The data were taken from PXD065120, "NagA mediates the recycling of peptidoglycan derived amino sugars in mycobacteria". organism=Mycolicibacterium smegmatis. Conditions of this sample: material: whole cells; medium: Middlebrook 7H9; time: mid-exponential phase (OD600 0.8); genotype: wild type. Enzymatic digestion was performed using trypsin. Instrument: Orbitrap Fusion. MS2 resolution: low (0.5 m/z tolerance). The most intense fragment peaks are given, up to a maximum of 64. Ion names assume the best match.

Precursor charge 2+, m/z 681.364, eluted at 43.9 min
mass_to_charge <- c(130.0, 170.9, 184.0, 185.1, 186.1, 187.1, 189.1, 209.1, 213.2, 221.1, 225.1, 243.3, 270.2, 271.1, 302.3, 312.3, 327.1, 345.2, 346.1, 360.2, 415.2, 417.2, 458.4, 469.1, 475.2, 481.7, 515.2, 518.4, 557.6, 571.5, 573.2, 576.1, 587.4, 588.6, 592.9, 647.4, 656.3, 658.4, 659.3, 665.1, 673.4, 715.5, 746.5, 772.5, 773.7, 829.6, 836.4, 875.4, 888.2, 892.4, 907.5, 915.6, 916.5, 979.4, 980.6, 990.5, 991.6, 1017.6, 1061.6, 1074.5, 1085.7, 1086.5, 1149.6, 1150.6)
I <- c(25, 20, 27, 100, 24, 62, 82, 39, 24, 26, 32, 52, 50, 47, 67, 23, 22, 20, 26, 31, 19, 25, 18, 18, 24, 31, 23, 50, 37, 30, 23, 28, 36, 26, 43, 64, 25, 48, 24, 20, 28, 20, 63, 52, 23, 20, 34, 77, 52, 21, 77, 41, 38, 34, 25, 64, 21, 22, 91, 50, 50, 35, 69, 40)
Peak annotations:
185.1 → a2
1149.6 → y12
270.2 → b3
658.4 → y7
1150.6 → y12 13C
557.6 → b6
587.4 → y6
979.4 → y10
346.1 → y3
417.2 → y4
659.3 → y7 13C
213.2 → b2
892.4 → y9
Putative IDs:
1) VIGLSSM(+15.99)AGIAGNR - 0.99
Formula: C56H100N18O19S
Calculated monoisotopic mass: 1360.7133 Da
Intensity explained: 22%
Backbone bonds with an ion: 9 of 13
From protein: 3-oxoacyl-acyl-carrier protein reductase FabG4 (fabG4, I7G1P3)
Protein positions: 338-351
Residues the ladder does not order: V1-I2, G9-I10, G12-R14